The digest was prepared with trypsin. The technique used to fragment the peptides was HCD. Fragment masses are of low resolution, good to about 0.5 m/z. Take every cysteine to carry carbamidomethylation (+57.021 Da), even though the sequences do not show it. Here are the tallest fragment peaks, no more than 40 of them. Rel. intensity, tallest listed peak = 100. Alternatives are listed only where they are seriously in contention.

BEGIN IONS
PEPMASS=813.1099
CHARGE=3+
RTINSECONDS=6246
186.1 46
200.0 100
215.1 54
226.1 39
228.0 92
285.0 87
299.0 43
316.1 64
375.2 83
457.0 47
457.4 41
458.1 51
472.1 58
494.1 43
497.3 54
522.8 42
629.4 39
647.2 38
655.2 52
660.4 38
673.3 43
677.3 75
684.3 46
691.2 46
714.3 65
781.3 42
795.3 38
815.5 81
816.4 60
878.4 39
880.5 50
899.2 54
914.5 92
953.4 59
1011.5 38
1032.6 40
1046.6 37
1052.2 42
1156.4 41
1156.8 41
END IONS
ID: NLFPQNSLDGSVLVLVNAVYFK - high
Error: +1.1 ppm | Matched intensity: 28% | Cleavages seen: 7 of 21 | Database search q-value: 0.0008 | Order taken from the database: N1-L2, Q5-N6, S7-L8, D9-V14, L15-V19, Y20-K22
Peaks accounted for: {"a2": 200.0, "b8": 914.5, "b2": 228.0, "b3": 375.2, "b6": 714.3, "y8": 953.4, "b4": 472.1, "y3": 457.0}